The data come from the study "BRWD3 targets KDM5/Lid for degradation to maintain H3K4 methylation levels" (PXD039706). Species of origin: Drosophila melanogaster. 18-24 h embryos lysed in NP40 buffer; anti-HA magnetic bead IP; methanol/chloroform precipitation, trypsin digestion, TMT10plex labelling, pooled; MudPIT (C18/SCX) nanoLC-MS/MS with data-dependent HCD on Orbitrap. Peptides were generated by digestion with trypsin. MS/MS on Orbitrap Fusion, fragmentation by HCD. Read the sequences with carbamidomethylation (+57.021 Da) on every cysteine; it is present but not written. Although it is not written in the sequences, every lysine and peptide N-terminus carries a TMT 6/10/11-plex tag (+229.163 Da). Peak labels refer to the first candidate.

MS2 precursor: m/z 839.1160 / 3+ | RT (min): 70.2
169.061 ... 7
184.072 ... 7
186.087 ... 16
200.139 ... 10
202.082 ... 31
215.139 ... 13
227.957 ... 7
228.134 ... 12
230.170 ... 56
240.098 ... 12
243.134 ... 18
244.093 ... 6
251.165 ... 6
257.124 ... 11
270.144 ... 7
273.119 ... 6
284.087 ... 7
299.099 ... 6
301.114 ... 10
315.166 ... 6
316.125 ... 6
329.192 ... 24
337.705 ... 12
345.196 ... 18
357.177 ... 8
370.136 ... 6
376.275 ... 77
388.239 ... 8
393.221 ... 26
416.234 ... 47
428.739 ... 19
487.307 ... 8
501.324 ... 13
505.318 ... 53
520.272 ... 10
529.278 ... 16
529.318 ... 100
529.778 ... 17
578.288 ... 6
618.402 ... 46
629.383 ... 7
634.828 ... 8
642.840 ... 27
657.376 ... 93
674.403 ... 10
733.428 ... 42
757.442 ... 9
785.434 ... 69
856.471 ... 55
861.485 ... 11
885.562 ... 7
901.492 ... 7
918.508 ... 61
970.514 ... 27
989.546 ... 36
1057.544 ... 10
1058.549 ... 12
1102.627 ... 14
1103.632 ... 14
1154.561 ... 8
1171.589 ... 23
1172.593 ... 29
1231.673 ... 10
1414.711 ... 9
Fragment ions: internal NS-18 = 184.072, internal AN = 186.087, internal NI-28 = 200.139, internal NS = 202.082, internal IE-28 = 215.139, internal NI = 228.134, tag ion = 230.170, internal IE = 243.134, internal QD = 244.093, internal QQ = 257.124, internal ANS = 273.119, internal GQD = 301.114, internal SNI = 315.166, internal NSN = 316.125, b(1) = 345.196, internal NIE = 357.177, y(1) = 376.275, a(2) = 388.239, b(2) = 416.234, y(2)-18 = 487.307, a(3) = 501.324, y(2) = 505.318, b(3) = 529.318, y(3) = 618.402, a(4) = 629.383, b(4) = 657.376, y(4) = 733.428, a(5) = 757.442, b(5) = 785.434, b(6) = 856.471, y(5) = 861.485, y(6) = 918.508, b(7) = 970.514, y(7) = 989.546, b(8) = 1057.544, b(8) isotope = 1058.549, y(8) = 1102.627, y(8) isotope = 1103.632, b(9)-17 = 1154.561, b(9) = 1171.589, b(9) isotope = 1172.593, y(9) = 1231.673
Ranked matches:
1) DAIQQANSNIELAGQDLEK [99%]
Chemical formula: C101[13C]8H181N27[15N]2O38
Matched intensity: 81%
Bond coverage: 18 of 18
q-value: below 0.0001
Precursor neutral mass: 2514.326 Da
Order not shown by the fragments: none